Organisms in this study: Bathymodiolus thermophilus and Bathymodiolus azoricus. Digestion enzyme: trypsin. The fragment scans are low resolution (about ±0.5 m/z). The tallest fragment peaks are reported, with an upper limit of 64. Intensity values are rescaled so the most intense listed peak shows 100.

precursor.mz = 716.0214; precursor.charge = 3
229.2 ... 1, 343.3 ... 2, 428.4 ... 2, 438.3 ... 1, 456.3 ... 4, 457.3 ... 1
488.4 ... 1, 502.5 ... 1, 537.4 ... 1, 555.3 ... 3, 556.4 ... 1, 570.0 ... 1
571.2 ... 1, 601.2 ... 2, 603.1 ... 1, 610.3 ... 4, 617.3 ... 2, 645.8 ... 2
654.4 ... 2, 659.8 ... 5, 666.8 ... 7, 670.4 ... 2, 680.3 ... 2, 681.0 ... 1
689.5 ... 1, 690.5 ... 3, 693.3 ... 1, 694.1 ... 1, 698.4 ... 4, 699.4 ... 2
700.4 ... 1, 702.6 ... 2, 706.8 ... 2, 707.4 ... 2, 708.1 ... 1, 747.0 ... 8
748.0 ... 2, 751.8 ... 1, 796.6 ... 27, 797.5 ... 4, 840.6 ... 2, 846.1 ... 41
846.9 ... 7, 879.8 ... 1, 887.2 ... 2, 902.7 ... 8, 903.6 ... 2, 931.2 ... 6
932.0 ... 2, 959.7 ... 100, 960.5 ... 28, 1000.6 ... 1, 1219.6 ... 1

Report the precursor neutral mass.
Neutral mass: 2145.042 Da; formula: (m/z − 1.00728) × 3.

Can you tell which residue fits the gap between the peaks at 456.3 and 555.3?
Subtraction gives 99.0, which matches the residue mass of valine (V) (99.1).

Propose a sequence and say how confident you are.
DIGGLVVIDFIDMTSEEHR
Reliability: 0.99
Not ruled out: none

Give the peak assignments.
428.4 is a5 | 456.3 is b5 | 457.3 is b5 isotope | 555.3 is b6 | 556.4 is b6 isotope | 654.4 is b7 | 690.5 is y11 2+ | 747.0 is y12 2+ | 796.6 is y13 2+ | 846.1 is y14 2+ | 902.7 is y15 2+ | 931.2 is y16 2+ | 959.7 is y17 2+

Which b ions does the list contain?
b5, b6 and b7.

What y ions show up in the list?
y11, y12, y13, y14, y15, y16 and y17.

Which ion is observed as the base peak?
The ion y17 2+ gives the peak at m/z 959.7; it corresponds to the last 17 residues (GGLVVIDFIDMTSEEHR), charge 2+.

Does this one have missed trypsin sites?
Missed cleavages: none.